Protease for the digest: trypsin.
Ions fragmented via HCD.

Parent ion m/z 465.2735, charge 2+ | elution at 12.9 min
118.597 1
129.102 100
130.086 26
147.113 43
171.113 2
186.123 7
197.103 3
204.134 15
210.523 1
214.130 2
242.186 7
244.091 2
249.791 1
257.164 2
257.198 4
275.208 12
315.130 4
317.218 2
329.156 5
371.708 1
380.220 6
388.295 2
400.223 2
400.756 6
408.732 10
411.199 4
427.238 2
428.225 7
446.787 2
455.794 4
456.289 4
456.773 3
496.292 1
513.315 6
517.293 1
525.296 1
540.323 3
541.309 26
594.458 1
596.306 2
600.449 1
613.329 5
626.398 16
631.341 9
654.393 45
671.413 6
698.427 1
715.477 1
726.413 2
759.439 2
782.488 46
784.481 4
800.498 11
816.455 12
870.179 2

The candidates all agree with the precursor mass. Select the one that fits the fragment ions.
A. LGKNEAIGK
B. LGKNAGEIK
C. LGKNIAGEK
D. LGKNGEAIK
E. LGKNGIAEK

A

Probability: 99%
Matched peaks: y1 (147.113), y2 (204.134), y3 (317.218), y5 (517.293), y6 (631.341), y7 (759.439), y7^2+ (380.220), y8 (816.455), y8^2+ (408.732), b2 (171.113), b6 (613.329), b7 (726.413), y1-H2O (129.102), y1-NH3 (130.086), y2-H2O (186.123), y7-NH3^2+ (371.708), b6-NH3 (596.306), internal NEA (315.130)